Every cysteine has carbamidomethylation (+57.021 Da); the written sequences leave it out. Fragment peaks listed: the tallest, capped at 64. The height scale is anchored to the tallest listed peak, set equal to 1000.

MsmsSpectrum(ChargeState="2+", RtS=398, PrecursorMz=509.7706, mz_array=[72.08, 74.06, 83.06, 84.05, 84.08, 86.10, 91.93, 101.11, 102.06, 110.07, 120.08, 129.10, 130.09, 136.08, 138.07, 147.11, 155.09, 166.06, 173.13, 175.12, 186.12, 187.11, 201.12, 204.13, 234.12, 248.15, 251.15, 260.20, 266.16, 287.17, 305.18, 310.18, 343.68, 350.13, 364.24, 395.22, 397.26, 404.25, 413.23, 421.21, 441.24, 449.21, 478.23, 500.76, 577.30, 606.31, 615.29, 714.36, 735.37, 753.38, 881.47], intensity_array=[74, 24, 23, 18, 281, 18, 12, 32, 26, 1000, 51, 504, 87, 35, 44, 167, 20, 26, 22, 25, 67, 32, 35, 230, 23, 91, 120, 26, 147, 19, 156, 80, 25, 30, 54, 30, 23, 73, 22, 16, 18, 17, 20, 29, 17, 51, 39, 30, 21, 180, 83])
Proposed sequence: HKFSDVTGK (very strong)
Mods: none; Formula: C45H71N13O14; Precursor mass error: +2.3 ppm; Explained intensity: 85%; Bond coverage: 7 of 8; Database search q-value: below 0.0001; Species: Mus musculus; Measured neutral mass: 1017.527 Da; Order not fixed by the main ion series: S4-D5
Explained peaks: Imm-V 72.08; Imm-T 74.06; Imm-K-17 84.08; Imm-K 101.11; Imm-H 110.07; Imm-F 120.08; y1-18 129.10; y1-17 130.09; y1 147.11; VT-28 internal 173.13; y2-18 186.12; y2-17 187.11; VT internal 201.12; y2 204.13; b2-18 248.15; b2 266.16; y3-18 287.17; y3 305.18; FSD internal 350.13; b3-18 395.22; y4 404.25; b3 413.23; y8^2+ 441.24; FSDV internal 449.21; KFSD internal 478.23; p-18^2+ 500.76; y6 606.31; b5 615.29; b6 714.36; y7-18 735.37; y7 753.38; y8 881.47

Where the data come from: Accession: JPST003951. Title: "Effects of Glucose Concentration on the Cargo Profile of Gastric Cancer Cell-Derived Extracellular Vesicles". Sample origin: Mus musculus. EVs isolated from conditioned media of GAN-KP cells; proteins analysed by LC-MS/MS on a Q Exactive and searched against SwissProt Mus musculus. Digested with trypsin. Run on Q Exactive.